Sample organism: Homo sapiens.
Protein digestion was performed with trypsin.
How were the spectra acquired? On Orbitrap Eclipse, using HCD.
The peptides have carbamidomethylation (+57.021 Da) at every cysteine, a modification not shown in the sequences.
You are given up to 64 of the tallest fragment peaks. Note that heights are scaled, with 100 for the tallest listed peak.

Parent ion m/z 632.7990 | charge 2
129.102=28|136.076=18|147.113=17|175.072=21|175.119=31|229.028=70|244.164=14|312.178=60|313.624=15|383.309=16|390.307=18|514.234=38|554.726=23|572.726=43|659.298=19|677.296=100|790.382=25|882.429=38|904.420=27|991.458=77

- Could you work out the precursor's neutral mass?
  It is 1263.583 Da, since (m/z − 1.00728) × 2 gives that value.

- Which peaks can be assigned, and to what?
  imm(Y) (136.076), b2 (175.072), y1 (175.119), y2 (312.178), y4 (514.234), y5-H2O (659.298), y5 (677.296), y6 (790.382), y7 (904.420), y8 (991.458)

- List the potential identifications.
  SSVSNIYSDHR
Match probability: 99%
Alternatives: none in contention

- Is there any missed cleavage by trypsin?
  Zero missed sites.

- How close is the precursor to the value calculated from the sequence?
  The theoretical value, m/z 632.7995, yields a relative error of -0.7 ppm.